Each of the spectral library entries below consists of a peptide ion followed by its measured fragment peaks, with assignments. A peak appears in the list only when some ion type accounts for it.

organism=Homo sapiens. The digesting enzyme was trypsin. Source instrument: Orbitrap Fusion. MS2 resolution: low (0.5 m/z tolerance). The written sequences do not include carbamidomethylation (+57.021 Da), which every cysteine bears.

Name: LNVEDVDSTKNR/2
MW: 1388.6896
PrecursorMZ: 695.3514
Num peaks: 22
175.2 13 y1
228.2 100 b2
289.1 9 y2
327.2 28 b3
410.3 13 y7 2+
417.3 9 y3
456.4 7 b4
518.3 6 y4
523.5 7 y9-H2O 2+
532.5 10 y9 2+
581.7 39 y10 2+
605.4 31 y5
606.6 9 y5 M+1
720.4 28 y6
819.4 28 y7
820.4 8 y7 M+1
934.6 58 y8
935.5 13 y8 M+1
1045.6 7 y9-H2O
1063.5 43 y9
1064.5 24 y9 M+1
1162.6 24 y10
Match confidence: very strong

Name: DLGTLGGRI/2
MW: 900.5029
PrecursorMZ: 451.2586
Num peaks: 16
201.2 100 a2
229.2 24 b2
286.1 8 b3
328.2 8 y3-NH3 or y7-H2O 2+
345.3 5 y3
369.3 6 b4-H2O
387.3 4 b4
402.2 44 y4
403.2 6 y4 M+1
515.4 27 y5
516.4 9 y5 M+1
616.4 9 y6
617.4 4 y6 M+1
655.4 11 y7-H2O
673.4 54 y7
674.4 22 y7 M+1
Match confidence: very strong